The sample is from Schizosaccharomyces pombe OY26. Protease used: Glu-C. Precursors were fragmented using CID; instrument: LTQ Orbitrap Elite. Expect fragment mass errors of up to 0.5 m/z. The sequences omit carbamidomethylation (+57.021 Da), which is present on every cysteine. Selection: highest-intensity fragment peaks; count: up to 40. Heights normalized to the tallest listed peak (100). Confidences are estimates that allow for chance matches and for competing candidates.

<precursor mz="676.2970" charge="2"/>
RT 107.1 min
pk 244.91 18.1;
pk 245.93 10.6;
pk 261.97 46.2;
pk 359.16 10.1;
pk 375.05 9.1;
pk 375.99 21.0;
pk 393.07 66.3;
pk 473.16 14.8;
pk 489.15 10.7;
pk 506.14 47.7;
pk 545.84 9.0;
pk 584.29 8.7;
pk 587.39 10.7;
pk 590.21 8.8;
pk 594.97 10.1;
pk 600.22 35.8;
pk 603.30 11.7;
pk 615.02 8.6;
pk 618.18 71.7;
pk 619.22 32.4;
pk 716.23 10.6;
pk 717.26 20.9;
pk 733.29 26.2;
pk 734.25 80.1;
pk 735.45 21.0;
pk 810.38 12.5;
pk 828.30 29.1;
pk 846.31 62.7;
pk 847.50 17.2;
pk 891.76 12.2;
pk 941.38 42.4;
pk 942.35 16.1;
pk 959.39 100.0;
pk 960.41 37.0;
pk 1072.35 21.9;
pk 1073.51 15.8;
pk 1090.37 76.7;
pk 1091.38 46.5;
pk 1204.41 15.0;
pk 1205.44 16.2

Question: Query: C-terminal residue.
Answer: E, that is, glutamate.

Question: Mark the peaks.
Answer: {"y2-NH3": 244.91, "y2": 261.97, "b4": 375.05, "y3-NH3": 375.99, "y3": 393.07, "y4-NH3": 489.15, "y4": 506.14, "a7": 590.21, "b7-H2O": 600.22, "b7": 618.18, "y6-H2O": 716.23, "y6-NH3": 717.26, "b8": 733.29, "y6": 734.25, "y6 M+1": 735.45, "b9-H2O": 828.30, "b9": 846.31, "b9 M+1": 847.50, "b10-H2O": 941.38, "b10-H2O M+1": 942.35, "b10": 959.39, "b10 M+1": 960.41, "b11-H2O": 1072.35, "b11-H2O M+1": 1073.51, "b11": 1090.37, "b11 M+1": 1091.38, "b12": 1204.41}

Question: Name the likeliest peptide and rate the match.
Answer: MADGSGVDLLMNE, probability 99%

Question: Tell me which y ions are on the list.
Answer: y2, y3, y4 and y6.

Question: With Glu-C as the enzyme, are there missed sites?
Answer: Count: 0.

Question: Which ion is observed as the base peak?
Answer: m/z 959.39 is due to b10, that is, the first 10 residues (MADGSGVDLL), charge 1+.